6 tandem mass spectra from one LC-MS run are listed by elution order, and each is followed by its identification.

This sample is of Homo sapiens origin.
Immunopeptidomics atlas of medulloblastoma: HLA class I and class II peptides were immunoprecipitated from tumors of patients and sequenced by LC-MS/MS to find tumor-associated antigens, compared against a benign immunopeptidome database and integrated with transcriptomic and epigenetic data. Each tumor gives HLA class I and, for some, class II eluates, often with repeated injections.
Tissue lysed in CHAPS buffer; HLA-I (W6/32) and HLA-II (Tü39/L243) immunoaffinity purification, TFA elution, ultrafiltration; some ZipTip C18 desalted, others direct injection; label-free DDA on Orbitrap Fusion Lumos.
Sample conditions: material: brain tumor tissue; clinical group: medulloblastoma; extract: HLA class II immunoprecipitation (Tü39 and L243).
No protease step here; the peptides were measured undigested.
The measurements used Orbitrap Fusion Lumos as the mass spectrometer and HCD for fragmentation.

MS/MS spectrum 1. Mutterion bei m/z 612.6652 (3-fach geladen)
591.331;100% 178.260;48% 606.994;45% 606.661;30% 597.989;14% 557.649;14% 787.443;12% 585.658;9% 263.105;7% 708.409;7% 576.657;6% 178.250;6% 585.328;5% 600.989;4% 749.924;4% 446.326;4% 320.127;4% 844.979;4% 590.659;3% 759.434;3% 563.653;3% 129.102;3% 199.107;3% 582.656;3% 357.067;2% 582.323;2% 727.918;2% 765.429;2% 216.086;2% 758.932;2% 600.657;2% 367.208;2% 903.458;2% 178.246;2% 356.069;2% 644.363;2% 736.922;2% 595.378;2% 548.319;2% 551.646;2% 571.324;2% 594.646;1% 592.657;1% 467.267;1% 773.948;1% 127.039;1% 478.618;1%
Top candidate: TGYRVRVTPKEKTGPM[+15.9949] 90%
Chemical formula: C79H134N24O24S; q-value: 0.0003; Observed mass: 1834.974 Da
Marked peaks: 263.105 (y2), 320.127 (y3), 903.458 (y8), 367.208 (b6^2), 467.267 (b8^2), 644.363 (b11^2), 708.409 (b12^2), 758.932 (b13^2), 787.443 (b14^2), 199.107 (y2-CH4SO), 571.324 (b10-NH3^2), 749.924 (b13-H2O^2), 591.331 (p-CH4SO^3), 606.661 (p-H2O^3), 606.994 (p-NH3^3), 759.434 (b13^2 isotope)

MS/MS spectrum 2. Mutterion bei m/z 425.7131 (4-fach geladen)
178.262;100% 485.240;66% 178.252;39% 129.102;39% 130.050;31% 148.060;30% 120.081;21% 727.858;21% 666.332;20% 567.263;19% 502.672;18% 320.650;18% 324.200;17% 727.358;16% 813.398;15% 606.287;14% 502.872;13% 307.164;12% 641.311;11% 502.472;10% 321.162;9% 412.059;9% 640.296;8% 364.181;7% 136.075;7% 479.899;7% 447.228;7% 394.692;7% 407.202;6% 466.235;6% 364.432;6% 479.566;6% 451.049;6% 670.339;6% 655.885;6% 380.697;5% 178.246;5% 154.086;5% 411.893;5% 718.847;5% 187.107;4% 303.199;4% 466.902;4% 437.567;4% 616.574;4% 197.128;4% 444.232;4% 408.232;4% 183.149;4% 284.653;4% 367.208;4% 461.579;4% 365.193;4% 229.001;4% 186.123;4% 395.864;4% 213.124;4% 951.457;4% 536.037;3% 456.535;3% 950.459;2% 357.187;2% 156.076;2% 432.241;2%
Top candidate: GGKNFHFVHRSADVE 90%
Chemical formula: C75H110N24O22; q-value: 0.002; Observed mass: 1698.823 Da
Marked peaks: 148.060 (y1), 813.398 (y7), 407.202 (y7^2), 357.187 (b4), 641.311 (b6), 321.162 (b6^2), 394.692 (b7^2), 444.232 (b8^2), 727.358 (b13^2), 485.240 (b13^3), 130.050 (y1-H2O), 718.847 (b13-NH3^2), 120.081 (F immonium), 727.858 (b13^2 isotope)

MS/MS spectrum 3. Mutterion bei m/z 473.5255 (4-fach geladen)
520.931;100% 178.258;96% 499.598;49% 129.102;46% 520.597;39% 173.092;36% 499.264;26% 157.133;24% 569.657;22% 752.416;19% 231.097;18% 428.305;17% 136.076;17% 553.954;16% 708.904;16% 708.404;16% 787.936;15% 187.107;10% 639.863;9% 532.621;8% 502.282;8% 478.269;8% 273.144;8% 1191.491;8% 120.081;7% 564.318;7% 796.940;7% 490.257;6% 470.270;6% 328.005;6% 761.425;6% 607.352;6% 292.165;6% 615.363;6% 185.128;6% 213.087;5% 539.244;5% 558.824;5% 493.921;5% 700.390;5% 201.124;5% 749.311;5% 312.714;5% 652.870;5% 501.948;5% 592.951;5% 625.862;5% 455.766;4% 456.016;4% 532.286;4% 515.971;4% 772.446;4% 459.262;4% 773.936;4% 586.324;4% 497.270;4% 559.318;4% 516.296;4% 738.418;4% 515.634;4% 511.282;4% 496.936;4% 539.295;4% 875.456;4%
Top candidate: ALYKWLLKKEGKDKNG 90%
Chemical formula: C88H143N23O23; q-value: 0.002; Observed mass: 1890.073 Da
Marked peaks: 875.456 (y8), 502.282 (y9^2), 558.824 (y10^2), 615.363 (y11^2), 708.404 (y12^2), 772.446 (y13^2), 569.657 (y14^3), 607.352 (y15^3), 455.766 (y15^4), 185.128 (b2), 459.262 (b4-NH3), 157.133 (a2), 136.076 (Y immonium), 456.016 (y15^4 isotope), 708.904 (y12^2 isotope)

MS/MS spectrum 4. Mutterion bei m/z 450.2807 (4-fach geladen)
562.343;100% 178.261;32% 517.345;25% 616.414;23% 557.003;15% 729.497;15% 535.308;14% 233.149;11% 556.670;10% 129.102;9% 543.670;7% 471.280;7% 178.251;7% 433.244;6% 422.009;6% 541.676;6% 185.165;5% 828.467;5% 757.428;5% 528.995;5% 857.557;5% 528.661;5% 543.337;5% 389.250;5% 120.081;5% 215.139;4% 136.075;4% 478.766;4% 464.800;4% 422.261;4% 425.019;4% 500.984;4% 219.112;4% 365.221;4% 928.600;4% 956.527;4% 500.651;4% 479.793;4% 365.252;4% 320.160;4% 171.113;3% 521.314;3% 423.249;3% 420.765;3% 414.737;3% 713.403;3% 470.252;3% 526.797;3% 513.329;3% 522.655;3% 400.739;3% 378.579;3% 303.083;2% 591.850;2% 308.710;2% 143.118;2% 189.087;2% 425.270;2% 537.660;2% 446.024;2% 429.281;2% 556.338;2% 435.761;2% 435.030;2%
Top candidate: IGQKRSTVAQLVKRLT 99%
Chemical formula: C78H144N26O22; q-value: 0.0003; Observed mass: 1797.094 Da
Marked peaks: 233.149 (y2), 389.250 (y3), 517.345 (y4), 616.414 (y5), 308.710 (y5^2), 729.497 (y6), 365.252 (y6^2), 857.557 (y7), 429.281 (y7^2), 928.600 (y8), 464.800 (y8^2), 500.651 (y13^3), 543.337 (y14^3), 562.343 (y15^3), 422.009 (y15^4), 171.113 (b2), 435.761 (b8^2), 471.280 (b9^2), 535.308 (b10^2), 591.850 (b11^2), 522.655 (b14^3), 215.139 (y2-H2O), 420.765 (y7-NH3^2), 526.797 (b10-NH3^2), 143.118 (a2), 446.024 (p-NH3^4), 189.087 (int ST), 422.261 (y15^4 isotope), 500.984 (y13^3 isotope), 543.670 (y14^3 isotope)

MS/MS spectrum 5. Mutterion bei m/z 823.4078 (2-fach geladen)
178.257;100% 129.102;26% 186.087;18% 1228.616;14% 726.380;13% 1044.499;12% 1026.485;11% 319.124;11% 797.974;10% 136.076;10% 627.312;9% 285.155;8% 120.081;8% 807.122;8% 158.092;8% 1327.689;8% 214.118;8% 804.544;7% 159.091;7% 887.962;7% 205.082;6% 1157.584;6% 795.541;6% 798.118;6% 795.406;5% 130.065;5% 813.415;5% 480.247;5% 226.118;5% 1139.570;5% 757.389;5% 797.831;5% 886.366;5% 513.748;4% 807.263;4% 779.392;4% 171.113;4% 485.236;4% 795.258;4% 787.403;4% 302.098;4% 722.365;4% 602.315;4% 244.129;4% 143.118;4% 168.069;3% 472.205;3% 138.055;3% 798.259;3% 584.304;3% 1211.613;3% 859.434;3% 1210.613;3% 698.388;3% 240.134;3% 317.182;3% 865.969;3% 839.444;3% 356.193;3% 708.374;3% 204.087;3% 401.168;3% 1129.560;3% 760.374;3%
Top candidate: TSKYFVSSGSIAVNAD 99%
Chemical formula: C72H112N18O26; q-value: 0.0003; Observed mass: 1644.801 Da
Marked peaks: 205.082 (y2), 319.124 (y3), 602.315 (y6), 317.182 (b3), 480.247 (b4), 627.312 (b5), 726.380 (b6), 813.415 (b7), 1044.499 (b10), 1157.584 (b11), 1228.616 (b12), 1327.689 (b13), 302.098 (y3-NH3), 401.168 (y4-NH3), 472.205 (y5-NH3), 584.304 (y6-H2O), 708.374 (b6-H2O), 795.406 (b7-H2O), 1026.485 (b10-H2O), 513.748 (b10-H2O^2), 1139.570 (b11-H2O), 1210.613 (b12-H2O), 698.388 (a6), 285.155 (int AVN), 356.193 (int AVNA), 120.081 (F immonium), 136.076 (Y immonium), 1211.613 (b12-H2O isotope)

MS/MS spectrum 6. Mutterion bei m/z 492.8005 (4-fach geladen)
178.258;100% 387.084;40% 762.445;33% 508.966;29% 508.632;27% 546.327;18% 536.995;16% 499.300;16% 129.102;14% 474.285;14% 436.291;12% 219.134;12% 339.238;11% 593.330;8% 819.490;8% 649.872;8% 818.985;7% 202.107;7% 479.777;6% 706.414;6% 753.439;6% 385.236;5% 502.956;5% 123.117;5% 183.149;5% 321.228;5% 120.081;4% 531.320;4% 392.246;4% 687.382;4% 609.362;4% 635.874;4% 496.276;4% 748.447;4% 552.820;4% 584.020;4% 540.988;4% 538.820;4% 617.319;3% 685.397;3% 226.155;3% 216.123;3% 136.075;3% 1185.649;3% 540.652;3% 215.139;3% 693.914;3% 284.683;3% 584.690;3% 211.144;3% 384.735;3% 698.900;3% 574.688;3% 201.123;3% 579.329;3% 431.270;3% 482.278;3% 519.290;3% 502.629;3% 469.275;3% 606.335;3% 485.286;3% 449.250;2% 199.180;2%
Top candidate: KPLPPLAFKHTVGHIILS 90%
Chemical formula: C95H154N24O21; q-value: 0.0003; Observed mass: 1967.173 Da
Marked peaks: 219.134 (y2), 226.155 (b2), 339.238 (b3), 436.291 (b4), 693.914 (b13^2), 762.445 (b14^2), 508.632 (b14^3), 818.985 (b15^2), 546.327 (b15^3), 584.020 (b16^3), 201.123 (y2-H2O), 479.777 (y9-H2O^2), 321.228 (b3-H2O), 685.397 (b13-NH3^2), 753.439 (b14-H2O^2), 120.081 (F immonium), 508.966 (b14^3 isotope), 819.490 (b15^2 isotope)